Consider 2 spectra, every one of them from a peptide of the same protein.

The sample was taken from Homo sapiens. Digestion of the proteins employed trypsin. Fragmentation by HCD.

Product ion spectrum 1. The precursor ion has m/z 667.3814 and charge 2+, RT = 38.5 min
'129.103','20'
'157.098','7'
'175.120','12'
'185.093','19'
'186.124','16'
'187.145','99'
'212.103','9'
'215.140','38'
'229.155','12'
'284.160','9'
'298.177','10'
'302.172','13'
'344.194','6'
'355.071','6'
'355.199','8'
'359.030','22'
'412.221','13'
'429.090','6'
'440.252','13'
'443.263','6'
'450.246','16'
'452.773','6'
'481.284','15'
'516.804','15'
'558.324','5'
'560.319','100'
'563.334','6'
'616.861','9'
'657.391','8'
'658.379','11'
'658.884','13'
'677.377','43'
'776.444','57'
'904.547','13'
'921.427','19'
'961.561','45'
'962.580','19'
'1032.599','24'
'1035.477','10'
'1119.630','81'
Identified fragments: 175.120 (y(1)), 450.246 (y(4)), 563.334 (y(5)), 677.377 (y(6)), 776.444 (y(7)), 904.547 (y(8)), 452.773 (y(8)^2+), 961.561 (y(9)), 481.284 (y(9)^2+), 1032.599 (y(10)), 516.804 (y(10)^2+), 1119.630 (y(11)), 560.319 (y(11)^2+), 616.861 (y(12)^2+), 215.140 (b(2)), 302.172 (b(3)), 558.324 (b(6)), 657.391 (b(7)), 284.160 (b(3)-18), 355.199 (b(4)-18), 412.221 (b(5)-18), 187.145 (a(2)), 658.379 (parent-18^2+), 186.124 (GK internal), 344.194 (SAGK internal), 658.884 (parent-18^2+ 13C)
First choice: TISAGKVNLGAFR
Confidence in the match: 0.99

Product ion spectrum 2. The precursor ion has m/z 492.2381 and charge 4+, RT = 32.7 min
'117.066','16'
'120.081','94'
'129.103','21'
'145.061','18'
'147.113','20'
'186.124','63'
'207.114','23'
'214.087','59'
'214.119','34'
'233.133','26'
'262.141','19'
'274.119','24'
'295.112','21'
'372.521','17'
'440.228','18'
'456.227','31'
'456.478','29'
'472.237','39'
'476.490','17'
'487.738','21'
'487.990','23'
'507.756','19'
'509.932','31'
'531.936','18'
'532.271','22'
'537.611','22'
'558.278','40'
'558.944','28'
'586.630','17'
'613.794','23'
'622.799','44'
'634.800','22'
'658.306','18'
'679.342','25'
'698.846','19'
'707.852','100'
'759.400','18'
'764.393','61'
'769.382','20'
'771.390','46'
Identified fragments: 147.113 (y(1)), 262.141 (y(2)), 507.756 (y(8)^2+), 558.278 (y(9)^2+), 372.521 (y(9)^3+), 622.799 (y(10)^2+), 679.342 (y(11)^2+), 707.852 (y(12)^2+), 472.237 (y(12)^3+), 764.393 (y(13)^2+), 509.932 (y(13)^3+), 558.944 (y(14)^3+), 456.227 (y(15)^4+), 145.061 (b(2)), 129.103 (y(1)-18), 613.794 (y(10)-18^2+), 698.846 (y(12)-18^2+), 274.119 (b(3)-18), 117.066 (a(2)), 487.738 (parent-18^4+), 295.112 (FM[Oxidation] internal), 120.081 (imm F), 456.478 (y(15)^4+ 13C), 487.990 (parent-18^4+ 13C)
First choice: GSFM[Oxidation]LGLETHDRKSEDK
Confidence in the match: 0.99

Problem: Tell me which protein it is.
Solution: COP9 signalosome complex subunit 5 (COPS5, Q92905).

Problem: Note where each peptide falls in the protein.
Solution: TISAGKVNLGAFR (175-187), GSFMLGLETHDRKSEDK (283-299).

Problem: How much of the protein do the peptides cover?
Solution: Coverage: 30 of 334 residues, 9%.